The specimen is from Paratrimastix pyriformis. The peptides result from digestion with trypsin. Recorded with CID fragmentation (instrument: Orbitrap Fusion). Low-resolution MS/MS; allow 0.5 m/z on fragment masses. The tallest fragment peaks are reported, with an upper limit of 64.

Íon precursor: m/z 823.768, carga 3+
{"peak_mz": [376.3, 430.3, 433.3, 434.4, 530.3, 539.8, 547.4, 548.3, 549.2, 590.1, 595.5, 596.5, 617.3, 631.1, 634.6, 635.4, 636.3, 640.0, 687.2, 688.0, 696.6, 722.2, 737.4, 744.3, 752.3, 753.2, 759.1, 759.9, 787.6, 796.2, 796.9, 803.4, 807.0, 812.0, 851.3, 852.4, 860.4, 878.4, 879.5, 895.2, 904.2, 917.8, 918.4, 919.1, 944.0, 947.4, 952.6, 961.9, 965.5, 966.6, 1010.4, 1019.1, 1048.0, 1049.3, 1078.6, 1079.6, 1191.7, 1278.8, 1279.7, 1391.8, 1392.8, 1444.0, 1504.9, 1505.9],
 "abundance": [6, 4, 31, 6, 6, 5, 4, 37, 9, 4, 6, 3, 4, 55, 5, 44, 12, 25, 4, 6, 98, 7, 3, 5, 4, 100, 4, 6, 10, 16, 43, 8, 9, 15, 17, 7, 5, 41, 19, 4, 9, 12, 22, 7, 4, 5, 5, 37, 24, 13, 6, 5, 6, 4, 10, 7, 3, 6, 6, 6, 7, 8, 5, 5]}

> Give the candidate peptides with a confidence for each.
[TMT6plex]-SIC[Carbamidomethyl]FNPTGTAIISGWSDGK[TMT6plex] (high)

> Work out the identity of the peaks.
376.3	y1
430.3	b2
433.3	y2
434.4	y2+i
530.3	y3-H2O
539.8	y8(2+)
548.3	y3
549.2	y3+i
595.5	b9-H2O(2+)
617.3	y4-H2O
635.4	y4
636.3	y4+i
640.0	b10(2+)
696.6	b11(2+)
737.4	b4
753.2	b12(2+)
787.6	b13-H2O(2+)
796.2	b13(2+)
803.4	y5-H2O
851.3	b5
852.4	b5+i
860.4	y6-H2O
878.4	y6
879.5	y6+i
918.4	b15(2+)
947.4	y7-H2O
952.6	b16-H2O(2+)
961.9	b16(2+)
965.5	y7
966.6	y7+i
1019.1	b17(2+)
1078.6	y8
1079.6	y8+i
1191.7	y9
1278.8	b10
1279.7	b10+i
1391.8	b11
1504.9	b12
1505.9	b12+i